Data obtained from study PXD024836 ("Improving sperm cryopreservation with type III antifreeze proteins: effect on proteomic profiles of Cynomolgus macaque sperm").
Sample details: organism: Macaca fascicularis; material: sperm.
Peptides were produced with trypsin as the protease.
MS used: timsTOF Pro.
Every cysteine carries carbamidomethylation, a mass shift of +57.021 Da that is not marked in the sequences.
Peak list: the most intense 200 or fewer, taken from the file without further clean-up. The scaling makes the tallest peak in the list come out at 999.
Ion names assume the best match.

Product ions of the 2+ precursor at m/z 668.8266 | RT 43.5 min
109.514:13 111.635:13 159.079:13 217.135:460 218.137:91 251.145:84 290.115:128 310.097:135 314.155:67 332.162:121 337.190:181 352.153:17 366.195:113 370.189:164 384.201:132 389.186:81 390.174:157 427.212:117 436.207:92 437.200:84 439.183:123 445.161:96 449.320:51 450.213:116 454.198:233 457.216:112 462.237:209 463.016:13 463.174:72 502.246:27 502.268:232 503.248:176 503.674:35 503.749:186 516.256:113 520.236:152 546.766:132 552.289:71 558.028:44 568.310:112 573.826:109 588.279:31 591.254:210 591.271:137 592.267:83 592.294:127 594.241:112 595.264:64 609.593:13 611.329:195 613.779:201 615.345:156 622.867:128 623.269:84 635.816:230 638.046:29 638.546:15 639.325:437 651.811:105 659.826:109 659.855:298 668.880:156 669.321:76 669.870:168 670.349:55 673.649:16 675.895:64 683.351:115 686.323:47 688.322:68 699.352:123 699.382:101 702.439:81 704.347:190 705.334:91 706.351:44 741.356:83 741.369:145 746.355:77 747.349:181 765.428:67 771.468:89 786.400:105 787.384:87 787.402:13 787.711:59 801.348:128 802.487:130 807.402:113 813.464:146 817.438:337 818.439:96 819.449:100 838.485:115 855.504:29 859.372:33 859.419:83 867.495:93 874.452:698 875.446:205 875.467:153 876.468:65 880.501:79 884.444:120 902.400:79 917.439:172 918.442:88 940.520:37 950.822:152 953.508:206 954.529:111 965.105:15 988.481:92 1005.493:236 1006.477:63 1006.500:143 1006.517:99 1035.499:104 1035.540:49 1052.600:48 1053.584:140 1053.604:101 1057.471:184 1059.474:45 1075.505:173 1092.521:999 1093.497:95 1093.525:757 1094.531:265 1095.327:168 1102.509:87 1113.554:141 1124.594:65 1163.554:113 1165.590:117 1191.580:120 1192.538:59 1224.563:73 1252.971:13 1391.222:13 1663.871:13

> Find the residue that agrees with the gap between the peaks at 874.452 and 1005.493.
With a residue mass of 131.040, methionine (M) matches the gap of 131.041.

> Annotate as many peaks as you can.
- 217.135: a2
- 218.137: a2 M+1
- 290.115: y2-NH3
- 314.155: b3-H2O
- 332.162: b3
- 445.161: HFC internal
- 503.248: y8++
- 503.749: y8++ M+1
- 546.766: y9++
- 591.271: y4
- 659.826: precursor-H2O++
- 704.347: y5
- 817.438: y6
- 818.439: y6 M+1
- 819.449: y6 M+2
- 874.452: y7
- 988.481: y8-NH3
- 1005.493: y8
- 1006.500: y8 M+1
- 1075.505: y9-NH3
- 1092.521: y9
- 1093.525: y9 M+1
- 1094.531: y9 M+2

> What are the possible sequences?
IMSMGLLHFCK (almost certain)

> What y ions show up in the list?
y4, y5, y6, y7, y8 and y9.